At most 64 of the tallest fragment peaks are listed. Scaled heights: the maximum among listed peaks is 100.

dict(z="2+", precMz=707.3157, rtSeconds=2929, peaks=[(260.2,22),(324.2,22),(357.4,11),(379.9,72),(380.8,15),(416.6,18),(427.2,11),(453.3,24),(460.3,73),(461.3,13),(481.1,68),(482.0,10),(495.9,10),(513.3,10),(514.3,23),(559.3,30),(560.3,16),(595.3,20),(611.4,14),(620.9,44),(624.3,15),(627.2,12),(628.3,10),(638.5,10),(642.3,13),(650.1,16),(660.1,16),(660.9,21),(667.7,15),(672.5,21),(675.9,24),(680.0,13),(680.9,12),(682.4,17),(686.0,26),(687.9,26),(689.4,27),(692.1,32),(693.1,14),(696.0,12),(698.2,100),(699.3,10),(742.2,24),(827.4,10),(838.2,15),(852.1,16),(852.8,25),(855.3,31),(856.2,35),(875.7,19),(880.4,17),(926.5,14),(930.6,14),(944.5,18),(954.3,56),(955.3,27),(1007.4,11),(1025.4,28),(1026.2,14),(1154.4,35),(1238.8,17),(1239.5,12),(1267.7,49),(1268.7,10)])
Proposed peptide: DLNM(+15.99)DC(+47.98)VVAEIK (80%)
Observed mass: 1412.617 Da
Peaks accounted for: 260.2 [y2]; 460.3 [y4]; 559.3 [y5]; 855.3 [b7]; 954.3 [b8]; 1025.4 [b9]; 1154.4 [b10]; 1267.7 [b11]; 838.2 [b7-NH3]; 1007.4 [b9-H2O]; 1239.5 [a11]; 698.2 [parent-H2O++]; 461.3 [y4 iso1]; 955.3 [b8 iso1]; 1026.2 [b9 iso1]; 1268.7 [b11 iso1]

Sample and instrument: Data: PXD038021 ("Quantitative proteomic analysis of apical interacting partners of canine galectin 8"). This one is from Canis lupus familiaris. Sample details: treatment: GST-galectin 8 pull-down; extract: apical biotinylation and two-step affinity purification. The protease used was trypsin. Fragmentation: CID; instrument: LTQ Orbitrap Elite. Fragment masses are of low resolution, good to about 0.5 m/z.